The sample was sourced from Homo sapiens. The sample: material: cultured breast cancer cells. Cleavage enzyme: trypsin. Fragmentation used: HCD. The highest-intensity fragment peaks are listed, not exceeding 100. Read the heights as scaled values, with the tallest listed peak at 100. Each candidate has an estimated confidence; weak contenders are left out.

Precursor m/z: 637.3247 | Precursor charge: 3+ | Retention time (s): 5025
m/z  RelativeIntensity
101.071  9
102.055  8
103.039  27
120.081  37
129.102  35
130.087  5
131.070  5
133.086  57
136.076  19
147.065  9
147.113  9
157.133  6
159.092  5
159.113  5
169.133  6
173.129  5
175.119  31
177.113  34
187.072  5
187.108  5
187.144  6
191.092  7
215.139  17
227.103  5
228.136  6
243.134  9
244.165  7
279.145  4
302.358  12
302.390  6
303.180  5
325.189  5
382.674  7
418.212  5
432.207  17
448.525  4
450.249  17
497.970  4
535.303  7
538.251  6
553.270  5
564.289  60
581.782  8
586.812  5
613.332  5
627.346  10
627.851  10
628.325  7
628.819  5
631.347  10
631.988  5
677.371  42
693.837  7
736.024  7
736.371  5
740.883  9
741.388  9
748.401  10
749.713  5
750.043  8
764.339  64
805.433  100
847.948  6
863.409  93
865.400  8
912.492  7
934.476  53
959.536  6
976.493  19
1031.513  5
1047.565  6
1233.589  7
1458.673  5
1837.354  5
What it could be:
  RYM[Oxidation]APEVLEGAINFQR: 99%
Modified residues: oxidation on M3
Monoisotopic mass: 1908.9516 Da
Share of listed intensity explained: 61%
Cleavages seen: 11 of 15
Observed mass: 1908.952 Da
Order not fixed by the main ion series: R1-A4, P5-E6
Identified fragments: imm. Q = 101.071; imm. E = 102.055; imm. F = 120.081; imm. Y = 136.076; y1 = 175.119; internal EG = 187.072; internal LE-CO = 215.139; internal PE = 227.103; internal IN = 228.136; internal LE = 243.134; y2 = 303.180; b6^2 = 382.674; b7^2 = 432.207; y3 = 450.249; b4 = 538.251; b9^2 = 553.270; y4 = 564.289; b10^2 = 581.782; y5 = 677.371; y6 = 748.401; b6 = 764.339; y7 = 805.433; b7 = 863.409; b8-CH4SO = 912.492; y8 = 934.476; b8 = 976.493; y9 = 1047.565; b11 = 1233.589